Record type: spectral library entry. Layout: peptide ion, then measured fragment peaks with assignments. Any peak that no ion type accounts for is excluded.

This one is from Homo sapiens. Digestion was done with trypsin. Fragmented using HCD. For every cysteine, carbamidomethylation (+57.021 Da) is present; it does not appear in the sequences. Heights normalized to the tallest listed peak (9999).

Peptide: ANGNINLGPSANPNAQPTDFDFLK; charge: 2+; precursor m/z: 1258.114
pic 228.134 / 712 = int NI
pic 340.125 / 890 = b4-NH3
pic 357.152 / 1362 = b4
pic 399.199 / 746 = int NGNI
pic 407.265 / 1063 = y3
pic 411.199 / 664 = int PNAQ
pic 442.241 / 796 = a5
pic 453.209 / 1187 = b5-NH3
pic 470.236 / 1611 = b5
pic 522.291 / 880 = y4
pic 567.252 / 1853 = b6-NH3
pic 576.230 / 873 = int PTDFD
pic 584.279 / 927 = b6
pic 669.363 / 2036 = y5
pic 680.336 / 2179 = b7-NH3
pic 697.362 / 2134 = b7
pic 737.358 / 1432 = b8-NH3
pic 754.389 / 626 = b8
pic 784.388 / 749 = y6
pic 964.479 / 646 = y8-H2O
pic 982.488 / 9999 = y8
pic 1093.520 / 1654 = y9-NH3
pic 1106.525 / 684 = b12-NH3
pic 1110.546 / 774 = y9
pic 1123.549 / 784 = b12
pic 1181.584 / 1197 = y10
pic 1392.681 / 5903 = y12
pic 1506.724 / 1742 = y13
pic 1761.846 / 1777 = y16
pic 1818.869 / 2812 = y17
Confidence: 99%